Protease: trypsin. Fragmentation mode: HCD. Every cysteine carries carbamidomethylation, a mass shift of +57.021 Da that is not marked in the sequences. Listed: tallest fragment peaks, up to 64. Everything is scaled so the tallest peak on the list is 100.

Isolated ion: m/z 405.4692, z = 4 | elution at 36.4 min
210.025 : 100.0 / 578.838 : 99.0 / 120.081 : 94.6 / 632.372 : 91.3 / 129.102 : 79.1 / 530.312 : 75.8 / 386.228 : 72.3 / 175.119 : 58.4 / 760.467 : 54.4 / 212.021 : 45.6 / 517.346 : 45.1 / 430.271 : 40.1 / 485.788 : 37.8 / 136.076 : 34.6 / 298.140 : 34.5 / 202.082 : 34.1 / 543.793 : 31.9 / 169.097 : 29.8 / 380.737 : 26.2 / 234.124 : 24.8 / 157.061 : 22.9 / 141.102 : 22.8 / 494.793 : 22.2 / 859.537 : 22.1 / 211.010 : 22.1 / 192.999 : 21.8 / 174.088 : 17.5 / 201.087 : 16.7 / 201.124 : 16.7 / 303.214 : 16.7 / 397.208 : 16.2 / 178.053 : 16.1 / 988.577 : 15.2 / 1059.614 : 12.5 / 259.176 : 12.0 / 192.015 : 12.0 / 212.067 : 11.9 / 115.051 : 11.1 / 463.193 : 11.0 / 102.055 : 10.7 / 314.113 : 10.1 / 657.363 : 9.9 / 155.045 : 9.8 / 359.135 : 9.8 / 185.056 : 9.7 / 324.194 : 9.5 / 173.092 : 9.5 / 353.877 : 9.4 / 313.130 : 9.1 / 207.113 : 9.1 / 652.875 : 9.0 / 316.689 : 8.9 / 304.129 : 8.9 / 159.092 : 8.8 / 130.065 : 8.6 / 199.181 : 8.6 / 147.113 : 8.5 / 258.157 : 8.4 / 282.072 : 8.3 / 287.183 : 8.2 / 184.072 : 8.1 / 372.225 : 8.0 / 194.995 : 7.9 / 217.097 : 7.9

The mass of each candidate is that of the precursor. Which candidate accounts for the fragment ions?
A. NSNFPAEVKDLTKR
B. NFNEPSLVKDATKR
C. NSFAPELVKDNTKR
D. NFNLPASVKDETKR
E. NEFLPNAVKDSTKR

NSNFPAEVKDLTKR, choice A.

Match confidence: high
Identified fragments: 102.055 is imm E, 120.081 is imm F, 141.102 is PA-CO internal, 169.097 is PA internal, 173.092 is AE-CO internal, 174.088 is a(2), 175.119 is y(1), 184.072 is b(2)-H2O, 185.056 is b(2)-NH3, 201.087 is AE internal, 202.082 is b(2), 259.176 is y(4)++, 287.183 is y(7)+++, 298.140 is PAE internal, 303.214 is y(2), 316.689 is y(5)++, 353.877 is y(9)+++, 372.225 is y(6)-NH3++, 380.737 is y(6)++, 386.228 is y(10)+++, 397.208 is PAEV internal, 430.271 is y(7)++, 463.193 is b(4), 485.788 is y(8)-H2O++, 494.793 is y(8)++, 517.346 is y(4), 530.312 is y(9)++, 578.838 is y(10)++, 632.372 is y(5), 760.467 is y(6), 859.537 is y(7), 988.577 is y(8), 1059.614 is y(9)